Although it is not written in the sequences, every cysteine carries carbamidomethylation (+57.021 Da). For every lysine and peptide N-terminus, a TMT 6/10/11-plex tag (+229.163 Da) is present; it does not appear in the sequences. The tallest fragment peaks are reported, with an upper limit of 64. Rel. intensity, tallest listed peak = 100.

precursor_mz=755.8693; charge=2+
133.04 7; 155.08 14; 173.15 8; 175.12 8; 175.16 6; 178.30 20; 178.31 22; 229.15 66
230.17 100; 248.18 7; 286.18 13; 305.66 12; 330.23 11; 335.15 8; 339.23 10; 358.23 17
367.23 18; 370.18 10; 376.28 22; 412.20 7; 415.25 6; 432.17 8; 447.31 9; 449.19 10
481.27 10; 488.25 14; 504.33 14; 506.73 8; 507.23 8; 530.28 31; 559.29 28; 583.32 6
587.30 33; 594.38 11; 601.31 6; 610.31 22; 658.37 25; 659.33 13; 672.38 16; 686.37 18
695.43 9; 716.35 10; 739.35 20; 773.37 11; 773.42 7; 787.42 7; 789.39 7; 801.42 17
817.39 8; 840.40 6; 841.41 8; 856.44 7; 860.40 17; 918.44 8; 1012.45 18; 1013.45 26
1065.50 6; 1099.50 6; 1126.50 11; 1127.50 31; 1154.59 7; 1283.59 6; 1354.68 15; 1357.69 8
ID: HNEETGDNVGPL
Conf.: 0.99
PTMs: only the fixed ones; Chemical formula: C60[13C]4H100N17[15N]O24; Calculated monoisotopic mass: 1509.7262 Da; Measured neutral mass: 1509.724 Da; Specificity: one end was not made by the enzyme
Peak identities: 229.15 y2, 230.17 intact tag, 286.18 y3, 339.23 a1, 367.23 b1, 481.27 b2, 506.73 b7++, 507.23 b7++ 13C, 610.31 b3, 739.35 b4, 840.40 b5, 1012.45 b7, 1126.50 b8

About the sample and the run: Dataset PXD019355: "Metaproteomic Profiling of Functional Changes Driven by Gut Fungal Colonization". Source organism: Mus musculus. Jejunal tissue lysed by bead-beating, trypsin digested, TMT 6-plex labelled, C18 nanoLC 120 min gradient, Orbitrap Fusion Lumos with MS2 and MS3 (SPS) acquisition. The sample: material: jejunal tissue. Peptides were produced with trypsin as the protease. MS/MS on Orbitrap Fusion Lumos, fragmentation by HCD.